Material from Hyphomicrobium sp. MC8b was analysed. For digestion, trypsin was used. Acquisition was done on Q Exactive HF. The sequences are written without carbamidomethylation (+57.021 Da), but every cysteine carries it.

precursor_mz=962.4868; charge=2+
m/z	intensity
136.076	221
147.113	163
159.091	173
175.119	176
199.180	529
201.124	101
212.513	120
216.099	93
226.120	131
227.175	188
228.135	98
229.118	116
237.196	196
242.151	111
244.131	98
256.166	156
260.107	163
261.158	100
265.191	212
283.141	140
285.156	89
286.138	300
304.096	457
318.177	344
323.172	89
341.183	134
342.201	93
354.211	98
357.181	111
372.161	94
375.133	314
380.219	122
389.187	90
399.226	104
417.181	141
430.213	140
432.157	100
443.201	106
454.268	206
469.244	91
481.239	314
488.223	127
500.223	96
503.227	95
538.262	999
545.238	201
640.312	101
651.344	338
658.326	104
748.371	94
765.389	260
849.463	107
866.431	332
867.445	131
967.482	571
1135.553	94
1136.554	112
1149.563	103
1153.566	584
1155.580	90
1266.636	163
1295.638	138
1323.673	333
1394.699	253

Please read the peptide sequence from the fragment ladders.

The 2+ precursor ion, m/z 962.4868, has neutral mass 1922.959 Da.

The y ions, taken from the C-terminus, build up from water plus a proton (19.018):
y1 147.113: +128.095 = K
y2 261.158: +114.045 = N
y3 318.177: +57.019 = G
y4 481.239: +163.062 = Y
y5 538.262: +57.023 = G
y6 651.344: +113.082 = L/I
y7 765.389: +114.045 = N
y8 866.431: +101.042 = T
y9 967.482: +101.051 = T
y10 1153.566: +186.084 = W
y11 1266.636: +113.070 = L/I
y12 1323.673: +57.037 = G
y13 1394.699: +71.026 = A
Difference between MH+ and the last y ion: 529.27 = a gap, left open

Here is the b series, read from the N-terminus and starting from a proton (1.007):
b2 227.175: +226.168 = perhaps L/I + L/I
b3 342.201: +115.026 = D
b4 399.226: +57.025 = G
b ion 658.326: +259.100 = a gap that may be C(+57.02) + V, or M + Q (this step gives no order)

From b 399.226, y 1394.699 and the neutral mass: 131.05 = M

So far the sequence reads [226.168]DGMAGLWTTNLGYGNK, with masses in place of the unread parts. Read L as L or I.

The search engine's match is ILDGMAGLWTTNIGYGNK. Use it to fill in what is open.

Gap 226.168 -> IL (226.168)
Its calculated mass is 1922.956 Da, and the precursor gives 1922.959.

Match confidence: 0.99
Labelled peaks: 136.076 = Y immonium | 147.113 = y1 | 159.091 = W immonium | 199.180 = a2 | 201.124 = int LD-CO | 216.099 = int TN | 227.175 = b2 | 228.135 = int NI | 229.118 = int LD | 242.151 = int AGL | 244.131 = y2-NH3 | 260.107 = int GMA | 261.158 = y2 | 285.156 = int NIG | 286.138 = int LDG | 304.096 = int DGM | 318.177 = y3 | 342.201 = b3 | 375.133 = int DGMA | 399.226 = b4 | 417.181 = int LDGM | 481.239 = y4 | 503.227 = int WTTN | 538.262 = y5 | 640.312 = b7-H2O | 651.344 = y6 | 658.326 = b7 | 748.371 = y7-NH3 | 765.389 = y7 | 866.431 = y8 | 967.482 = y9 | 1135.553 = y10-H2O | 1136.554 = y10-NH3 | 1153.566 = y10 | 1266.636 = y11 | 1323.673 = y12 | 1394.699 = y13